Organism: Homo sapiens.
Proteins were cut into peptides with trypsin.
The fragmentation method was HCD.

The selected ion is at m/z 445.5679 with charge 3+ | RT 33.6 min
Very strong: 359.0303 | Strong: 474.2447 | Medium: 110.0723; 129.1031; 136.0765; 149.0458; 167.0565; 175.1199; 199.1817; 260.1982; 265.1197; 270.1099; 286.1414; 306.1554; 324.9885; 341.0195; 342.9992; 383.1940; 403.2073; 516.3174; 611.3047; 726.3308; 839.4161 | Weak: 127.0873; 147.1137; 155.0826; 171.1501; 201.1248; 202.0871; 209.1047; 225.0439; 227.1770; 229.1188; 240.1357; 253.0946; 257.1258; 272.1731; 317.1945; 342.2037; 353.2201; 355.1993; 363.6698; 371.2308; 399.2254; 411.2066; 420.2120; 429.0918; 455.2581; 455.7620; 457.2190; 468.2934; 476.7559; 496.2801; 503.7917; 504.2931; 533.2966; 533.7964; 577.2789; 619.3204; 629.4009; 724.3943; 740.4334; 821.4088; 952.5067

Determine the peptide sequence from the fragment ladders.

The 3+ precursor at m/z 445.5679 corresponds to a neutral mass of 1333.682 Da.

Beginning at water plus a proton (19.018), read the y ions from the C-terminus:
y1 175.1199: +156.1021 = R
y(n) 403.2073: +228.0874 = a gap that may be M + P, or N + N (this step gives no order)
y(n) 474.2447: +71.0374 = A
y(n) 611.3047: +137.0600 = H
y(n) 726.3308: +115.0261 = D
y(n) 839.4161: +113.0853 = L/I
y(n) 952.5067: +113.0906 = L/I
How far from the last y ion to MH+? 382.18 = an unread stretch

The b series is read from the N-terminus and starts from a proton (1.007):
b2 155.0826: +154.0753 = a gap that may be G + P (this step gives no order)
b3 270.1099: +115.0273 = D
b4 383.1940: +113.0841 = L/I
b5 496.2801: +113.0861 = L/I
b7 724.3943: +228.1142 = a gap that may be D + L/I, or E + V (this step gives no order)

Combined: {154.0753}DLLLDHA{228.0874}R. These steps give only the mass of each gap. Any L could be I.

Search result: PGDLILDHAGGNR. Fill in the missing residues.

Gap 154.0753 -> PG (154.074)
Gap 228.0874 -> GGN (228.086)
Its calculated mass is 1333.674 Da, and the precursor gives 1333.682.

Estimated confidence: very high
Explained peaks:
175.1199 → y1
403.2073 → y4
474.2447 → y5
611.3047 → y6
306.1554 → y6(2+)
726.3308 → y7
363.6698 → y7(2+)
839.4161 → y8
420.2120 → y8(2+)
952.5067 → y9
476.7559 → y9(2+)
533.2966 → y10(2+)
619.3204 → y12(2+)
155.0826 → b2
270.1099 → b3
383.1940 → b4
496.2801 → b5
724.3943 → b7
457.2190 → y5-NH3
821.4088 → y8-H2O
411.2066 → y8-H2O(2+)
127.0873 → a2
355.1993 → a4
286.1414 → int. GDL
342.2037 → int. DLI
399.2254 → int. GDLI
110.0723 → H immonium
533.7964 → y10(2+) M+1